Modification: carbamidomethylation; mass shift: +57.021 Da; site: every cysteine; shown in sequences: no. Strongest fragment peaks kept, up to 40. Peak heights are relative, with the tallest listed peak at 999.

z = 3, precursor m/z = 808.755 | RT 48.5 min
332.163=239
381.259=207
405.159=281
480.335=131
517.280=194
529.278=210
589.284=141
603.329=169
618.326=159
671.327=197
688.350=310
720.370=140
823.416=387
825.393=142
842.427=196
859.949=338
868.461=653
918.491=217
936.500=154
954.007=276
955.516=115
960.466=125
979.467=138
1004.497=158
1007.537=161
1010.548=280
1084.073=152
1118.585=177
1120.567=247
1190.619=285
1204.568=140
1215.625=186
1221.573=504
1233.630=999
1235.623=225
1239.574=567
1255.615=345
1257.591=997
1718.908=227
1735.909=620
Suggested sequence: WAM(ox)LAVPGILVPEALGYGNWVK, carrying an aluminium ion in place of three protons (+23.958 Da) at an undetermined site
P(correct): 0.80
Could also be: W(ox)AMLAVPGILVPEALGYGNWVK, carrying an aluminium ion in place of three protons (+23.958 Da) at an undetermined site, 0.10
The fragments leave the site open.
Protein match: Chlorophyll a-b binding protein 6, chloroplastic (LHCA1, Q01667) | Position in protein: 93-114 | Species: Arabidopsis thaliana | Observed mass: 2423.243 Da
Annotated peaks (first sequence): AM(ox)L internal (332.163), b3 (405.159), y4-NH3 (529.278), b5 (589.284), y5 (603.329), b6 (688.350), y7 (823.416), b8 (842.427), y16-H2O++ (859.949), y17++ (918.491), y8 (936.500), y18++ (954.007), b9 (955.516), y9 (1007.537), y19++ (1010.548), y20++ (1084.073), y11-H2O (1239.574), y11 (1257.591), y16-H2O (1718.908)

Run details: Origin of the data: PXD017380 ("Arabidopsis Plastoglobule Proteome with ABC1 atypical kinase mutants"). organism=Arabidopsis thaliana. Sample details: strain: Col-0; time: 2.5 weeks growth; medium: soil, 16 hour photoperiod. Digestion of the proteins employed trypsin. The spectra were recorded on Q Exactive.